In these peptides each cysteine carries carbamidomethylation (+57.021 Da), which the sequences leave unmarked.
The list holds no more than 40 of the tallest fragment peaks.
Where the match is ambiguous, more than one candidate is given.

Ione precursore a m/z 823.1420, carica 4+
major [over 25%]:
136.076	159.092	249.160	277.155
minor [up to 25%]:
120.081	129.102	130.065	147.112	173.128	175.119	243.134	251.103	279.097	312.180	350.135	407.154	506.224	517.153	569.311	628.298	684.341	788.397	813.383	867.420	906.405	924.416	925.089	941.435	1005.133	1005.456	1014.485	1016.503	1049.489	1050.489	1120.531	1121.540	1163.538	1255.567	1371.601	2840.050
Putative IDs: {"YILEWCVLSDKAPCIADWQQEDGTVHR": "fairly high, 90%"}
Calculated monoisotopic mass: 3288.5332 Da
Matched intensity: 66%
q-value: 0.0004
Residues the ladder does not order: Y1-I2, L3-E4, W5-V7, L8-A12, C14-D17, W18-Q19, G23-V25
Identified fragments: imm(Y) (136.076), imm(W) (159.092), y1 (175.119), int. LE (243.134), a2 (249.160), b2 (277.155), y2 (312.180), y5 (569.311), y10 2+ (628.298), y6 (684.341), b13 2+ (788.397), y7 (813.383), y15 2+ (906.405), y23 3+ (924.416), y8 (941.435), y25 3+ (1005.133), y20 2+ (1163.538), y10 (1255.567)

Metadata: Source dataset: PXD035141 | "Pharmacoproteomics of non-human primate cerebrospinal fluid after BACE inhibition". The sample originates from Macaca mulatta. The sample was digested using trypsin. These are HCD spectra acquired on Q Exactive.